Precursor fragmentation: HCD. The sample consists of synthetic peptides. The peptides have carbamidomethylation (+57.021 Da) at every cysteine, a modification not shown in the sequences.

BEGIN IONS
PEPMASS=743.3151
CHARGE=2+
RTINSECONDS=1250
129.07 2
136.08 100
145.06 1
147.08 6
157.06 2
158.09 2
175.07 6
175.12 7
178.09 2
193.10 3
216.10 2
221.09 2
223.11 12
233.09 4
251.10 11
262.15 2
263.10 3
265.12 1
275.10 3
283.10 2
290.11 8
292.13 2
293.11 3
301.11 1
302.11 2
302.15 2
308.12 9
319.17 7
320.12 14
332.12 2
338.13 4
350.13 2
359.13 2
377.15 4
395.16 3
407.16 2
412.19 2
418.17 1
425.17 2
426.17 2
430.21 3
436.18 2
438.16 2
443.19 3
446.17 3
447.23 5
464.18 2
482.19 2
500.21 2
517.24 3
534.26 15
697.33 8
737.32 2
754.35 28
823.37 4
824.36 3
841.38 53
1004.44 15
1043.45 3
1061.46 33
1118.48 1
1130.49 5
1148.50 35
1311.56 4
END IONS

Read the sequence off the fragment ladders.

Converting the precursor at m/z 743.3151 (2+) to neutral mass gives 1484.616 Da.

y-ion ladder, read starting at the C-terminus, from H2O plus a proton (19.018):
y1 175.12: +156.10 = R
y2 262.15: +87.03 = S
y3 319.17: +57.02 = G
y4 447.23: +128.06 = Q
y5 534.26: +87.03 = S
y6 697.33: +163.07 = Y
y7 754.35: +57.02 = G
y8 841.38: +87.03 = S
y9 1004.44: +163.06 = Y
y10 1061.46: +57.02 = G
y11 1148.50: +87.04 = S
y12 1311.56: +163.06 = Y
The whole peptide (MH+) lies 174.06 above the last y ion, matching perhaps S + S

b ladder, starting at 1.007 for a proton, read from the N-terminus:
b2 175.07: +174.06 = perhaps S + S
b3 338.13: +163.06 = Y

Together the steps give [174.06 Da]YSGYSGYSQGSR, with each open stretch written as its mass.

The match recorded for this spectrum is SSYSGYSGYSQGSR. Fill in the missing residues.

174.06 = SS (calculated 174.064)
The whole peptide comes to 1484.617 Da, against 1484.616 measured.

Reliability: 0.99
What each peak is:
Y immonium	136.08
int SG	145.06
a2	147.08
b2-H2O	157.06
y1-NH3	158.09
b2	175.07
y1	175.12
int GY-CO	193.10
int SQ	216.10
int GY	221.09
int SY-CO	223.11
int SY-H2O	233.09
int SY	251.10
y2	262.15
int YSG-H2O	290.11
y3-NH3	302.15
int YSG	308.12
y3	319.17
b3-H2O	320.12
b3	338.13
int SYSG	395.16
b4-H2O	407.16
y8-H2O(2+)	412.19
y4-NH3	430.21
int GYSQ	436.18
y4	447.23
b5-H2O	464.18
y5-NH3	517.24
y5	534.26
y6	697.33
y7-NH3	737.32
y7	754.35
y8-H2O	823.37
y8-NH3	824.36
y8	841.38
y9	1004.44
y10-H2O	1043.45
y10	1061.46
y11-H2O	1130.49
y11	1148.50
y12	1311.56